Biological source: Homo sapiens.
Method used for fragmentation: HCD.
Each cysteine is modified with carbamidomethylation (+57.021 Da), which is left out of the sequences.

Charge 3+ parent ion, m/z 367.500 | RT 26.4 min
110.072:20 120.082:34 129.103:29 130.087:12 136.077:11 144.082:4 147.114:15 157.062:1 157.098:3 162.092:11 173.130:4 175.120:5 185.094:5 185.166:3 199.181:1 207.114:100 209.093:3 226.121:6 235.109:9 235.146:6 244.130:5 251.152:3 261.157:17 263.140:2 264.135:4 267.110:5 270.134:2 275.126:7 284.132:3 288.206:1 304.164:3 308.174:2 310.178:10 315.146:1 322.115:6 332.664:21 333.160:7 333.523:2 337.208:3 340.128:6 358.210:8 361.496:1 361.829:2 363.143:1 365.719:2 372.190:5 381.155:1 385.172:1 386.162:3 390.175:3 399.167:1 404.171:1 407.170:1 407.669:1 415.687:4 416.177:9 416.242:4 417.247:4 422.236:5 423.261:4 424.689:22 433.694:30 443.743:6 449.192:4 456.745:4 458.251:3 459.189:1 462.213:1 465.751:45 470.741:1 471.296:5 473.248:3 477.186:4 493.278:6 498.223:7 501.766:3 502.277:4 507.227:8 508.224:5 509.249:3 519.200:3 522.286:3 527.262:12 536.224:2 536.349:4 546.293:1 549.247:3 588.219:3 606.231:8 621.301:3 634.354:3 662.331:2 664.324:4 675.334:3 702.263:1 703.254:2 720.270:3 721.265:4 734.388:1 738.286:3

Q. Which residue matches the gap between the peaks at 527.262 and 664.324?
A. gap=137.062; residue=histidine (H); residue mass=137.059

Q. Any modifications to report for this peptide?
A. None to report.

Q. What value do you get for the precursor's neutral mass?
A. 1099.478 Da; that is (m/z − 1.00728) times 3.

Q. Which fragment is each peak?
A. [(147.11, "y1"), (261.16, "y2"), (527.26, "y4"), (264.14, "y4 2+"), (664.32, "y5"), (332.66, "y5 2+"), (390.18, "y6 2+"), (433.69, "y7 2+"), (507.23, "y8 2+"), (235.11, "b2"), (129.10, "y1-H2O"), (130.09, "y1-NH3"), (244.13, "y2-NH3"), (372.19, "y3-H2O"), (509.25, "y4-H2O"), (424.69, "y7-H2O 2+"), (498.22, "y8-H2O 2+"), (207.11, "a2"), (361.50, "parent-H2O 3+"), (267.11, "internal HE"), (275.13, "internal HH"), (322.12, "internal SDH-H2O"), (340.13, "internal SDH"), (363.14, "internal HEN-H2O"), (381.16, "internal HEN"), (386.16, "internal HHE-H2O"), (404.17, "internal HHE"), (477.19, "internal SDHH"), (519.20, "internal DHHE"), (110.07, "immonium H"), (120.08, "immonium F")]

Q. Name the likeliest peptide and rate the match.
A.
1. SFSDHHENK - firm, 99%

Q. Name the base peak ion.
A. m/z 207.114 is identified as a2, representing the first 2 residues (SF), charge 1+, minus CO.

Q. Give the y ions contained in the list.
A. y1, y2, y4, y5, y6, y7 and y8.

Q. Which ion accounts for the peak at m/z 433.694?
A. The ion at m/z 433.694 is y7 2+, corresponding to the last 7 residues (SDHHENK), charge 2+.